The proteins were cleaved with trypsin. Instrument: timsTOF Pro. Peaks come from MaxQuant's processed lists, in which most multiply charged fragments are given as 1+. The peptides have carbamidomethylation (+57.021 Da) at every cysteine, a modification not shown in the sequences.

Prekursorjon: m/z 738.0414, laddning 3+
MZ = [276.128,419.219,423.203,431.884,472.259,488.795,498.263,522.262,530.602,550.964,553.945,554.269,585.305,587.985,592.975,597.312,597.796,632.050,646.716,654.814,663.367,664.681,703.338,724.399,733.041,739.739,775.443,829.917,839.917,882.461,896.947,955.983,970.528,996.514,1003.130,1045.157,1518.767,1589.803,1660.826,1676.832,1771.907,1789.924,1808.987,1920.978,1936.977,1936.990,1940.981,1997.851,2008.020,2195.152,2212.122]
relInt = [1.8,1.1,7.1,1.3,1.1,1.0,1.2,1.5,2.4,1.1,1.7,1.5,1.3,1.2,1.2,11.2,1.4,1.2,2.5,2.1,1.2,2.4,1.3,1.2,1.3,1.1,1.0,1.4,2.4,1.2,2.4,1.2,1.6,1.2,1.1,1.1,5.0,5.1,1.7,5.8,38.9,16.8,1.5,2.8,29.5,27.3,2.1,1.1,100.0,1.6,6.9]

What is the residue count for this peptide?
The peptide is 19 residues long.

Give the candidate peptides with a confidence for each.
1. EHQK(lac)GRPTSTNPIASIFAW (90%)

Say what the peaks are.
b18 2008.02
b16-H2O 1771.91
b17 1936.99
b16 1789.92
y3 423.20
precursor 2212.12
b15 1676.83
b14 1589.80
b13 1518.77
b11^2 654.81
b15-H2O^2 829.92
b10^2 597.80
b12^2 703.34

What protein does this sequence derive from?
Isocitrate dehydrogenase [NADP], mitochondrial (Idh2, P54071), residues 357 to 375.